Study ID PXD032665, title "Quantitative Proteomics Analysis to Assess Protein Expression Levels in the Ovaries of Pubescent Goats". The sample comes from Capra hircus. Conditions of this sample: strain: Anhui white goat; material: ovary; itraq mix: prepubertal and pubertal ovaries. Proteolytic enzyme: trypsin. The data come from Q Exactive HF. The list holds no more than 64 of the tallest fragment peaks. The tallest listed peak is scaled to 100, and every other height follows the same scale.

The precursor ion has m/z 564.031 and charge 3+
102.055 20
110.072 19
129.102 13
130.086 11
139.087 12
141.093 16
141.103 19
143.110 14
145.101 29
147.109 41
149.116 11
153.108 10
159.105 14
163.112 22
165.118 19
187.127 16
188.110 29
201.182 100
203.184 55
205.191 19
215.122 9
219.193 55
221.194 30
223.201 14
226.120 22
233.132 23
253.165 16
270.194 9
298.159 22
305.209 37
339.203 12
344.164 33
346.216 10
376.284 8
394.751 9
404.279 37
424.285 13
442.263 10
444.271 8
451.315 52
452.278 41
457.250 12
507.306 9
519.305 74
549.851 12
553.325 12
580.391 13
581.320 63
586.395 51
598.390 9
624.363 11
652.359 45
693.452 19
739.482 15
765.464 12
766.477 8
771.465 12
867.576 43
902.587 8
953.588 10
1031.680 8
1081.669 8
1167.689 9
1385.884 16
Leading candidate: [iTRAQ8plex]-VDIRPQLLK[iTRAQ8plex] - 0.99
Chemical formula: C63[13C]14H136N20[15N]2O19
Calculated mass: 1689.0762 Da
Intensity explained: 21%
Bonds covered: 5 of 8
Residues whose order the peaks leave open: I3-R4, P5-Q6
Annotation:
519.305: b_2
451.315: y_1
586.395: y_7(2+)
305.209: cleaved tag
404.279: b_1
771.465: b_4-17
394.751: b_4(2+)
507.306: b_6(2+)
376.284: a_1
902.587: y_5